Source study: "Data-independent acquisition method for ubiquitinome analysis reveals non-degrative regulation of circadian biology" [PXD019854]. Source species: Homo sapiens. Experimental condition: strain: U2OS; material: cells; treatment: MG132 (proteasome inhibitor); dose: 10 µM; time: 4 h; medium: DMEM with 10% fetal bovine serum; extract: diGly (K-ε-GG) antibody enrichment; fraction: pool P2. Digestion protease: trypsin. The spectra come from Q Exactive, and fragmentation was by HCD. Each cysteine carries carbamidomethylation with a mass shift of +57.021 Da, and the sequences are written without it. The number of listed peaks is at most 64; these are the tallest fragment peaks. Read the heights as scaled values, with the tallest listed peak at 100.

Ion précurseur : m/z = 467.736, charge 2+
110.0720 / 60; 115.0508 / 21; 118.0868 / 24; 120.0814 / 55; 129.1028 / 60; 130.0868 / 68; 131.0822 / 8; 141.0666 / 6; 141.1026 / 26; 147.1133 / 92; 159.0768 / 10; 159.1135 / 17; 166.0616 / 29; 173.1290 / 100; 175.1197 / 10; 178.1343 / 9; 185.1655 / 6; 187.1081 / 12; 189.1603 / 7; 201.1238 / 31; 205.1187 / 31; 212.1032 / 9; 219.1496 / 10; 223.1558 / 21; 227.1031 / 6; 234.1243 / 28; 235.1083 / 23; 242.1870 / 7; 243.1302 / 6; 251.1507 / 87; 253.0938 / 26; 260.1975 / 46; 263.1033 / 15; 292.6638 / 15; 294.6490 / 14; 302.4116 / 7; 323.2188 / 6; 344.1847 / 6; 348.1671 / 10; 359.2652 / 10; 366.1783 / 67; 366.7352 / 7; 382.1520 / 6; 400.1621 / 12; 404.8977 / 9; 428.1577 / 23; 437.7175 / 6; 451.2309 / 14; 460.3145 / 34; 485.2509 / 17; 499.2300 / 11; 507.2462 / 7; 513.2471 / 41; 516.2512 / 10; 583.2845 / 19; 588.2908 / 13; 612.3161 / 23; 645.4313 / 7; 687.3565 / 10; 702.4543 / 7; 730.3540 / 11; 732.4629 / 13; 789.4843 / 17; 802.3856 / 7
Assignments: 120.0814 = imm. F, 205.1187 = y2, 118.0868 = y1, 583.2845 = b5, 187.1081 = y2-18, 730.3540 = b6
Candidate: K(gg)GGPEFSV (fairly high)
Modifications: a diglycine remnant of ubiquitin on K1
Molecular formula: C41H63N11O14
Matched intensity: 11%
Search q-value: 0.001
From protein: Palmitoyltransferase ZDHHC7 (ZDHHC7, Q9NXF8)
Position in protein: 301-308
Protein's organism: Homo sapiens
Neutral mass: 933.457 Da
Stretches of unproven order: K1-E5